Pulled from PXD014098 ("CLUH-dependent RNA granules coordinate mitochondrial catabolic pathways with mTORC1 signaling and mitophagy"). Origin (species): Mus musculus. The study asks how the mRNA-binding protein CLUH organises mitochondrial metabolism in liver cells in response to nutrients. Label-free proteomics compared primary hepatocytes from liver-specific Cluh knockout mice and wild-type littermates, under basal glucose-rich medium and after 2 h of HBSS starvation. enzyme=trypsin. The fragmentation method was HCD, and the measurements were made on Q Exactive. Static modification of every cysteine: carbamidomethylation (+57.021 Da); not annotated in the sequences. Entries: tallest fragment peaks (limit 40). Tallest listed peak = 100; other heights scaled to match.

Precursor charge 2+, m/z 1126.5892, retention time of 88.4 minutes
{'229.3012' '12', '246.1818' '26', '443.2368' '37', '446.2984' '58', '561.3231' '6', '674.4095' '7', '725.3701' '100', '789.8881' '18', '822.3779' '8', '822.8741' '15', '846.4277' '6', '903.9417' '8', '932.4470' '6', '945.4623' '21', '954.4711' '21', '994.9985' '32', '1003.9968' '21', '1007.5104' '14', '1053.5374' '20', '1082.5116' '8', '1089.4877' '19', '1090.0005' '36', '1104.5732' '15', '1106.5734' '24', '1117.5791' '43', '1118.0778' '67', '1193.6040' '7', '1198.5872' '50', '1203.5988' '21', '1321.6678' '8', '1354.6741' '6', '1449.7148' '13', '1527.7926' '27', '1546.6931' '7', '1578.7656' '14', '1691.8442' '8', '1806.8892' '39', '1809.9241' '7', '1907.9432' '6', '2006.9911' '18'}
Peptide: RGAGTPGQPGQVSQQELDTVVK
Assignment confidence: high
Runners-up: none found
Modified residues: none
Molecular formula: C94H158N30O34
Cleavages seen: 13 of 21
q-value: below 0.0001
Observed mass: 2251.164 Da
Stretches of unproven order: R1-T5, P6-Q8, P9-Q11
What each peak is:
y_2	246.1818
b_5	443.2368
y_4	446.2984
y_5	561.3231
y_6	674.4095
b_8	725.3701
b_16²⁺	789.8881
b_17²⁺	846.4277
b_18²⁺	903.9417
b_19-H2O²⁺	945.4623
b_19²⁺	954.4711
b_20-H2O²⁺	994.9985
b_20²⁺	1003.9968
b_11	1007.5104
b_21²⁺	1053.5374
b_12	1106.5734
precursor-H2O²⁺	1117.5791
precursor-NH3²⁺	1118.0778
b_13	1193.6040
b_14	1321.6678
b_15	1449.7148
y_14	1527.7926
b_16	1578.7656
b_17	1691.8442
b_18	1806.8892
y_17	1809.9241
b_19	1907.9432
b_20	2006.9911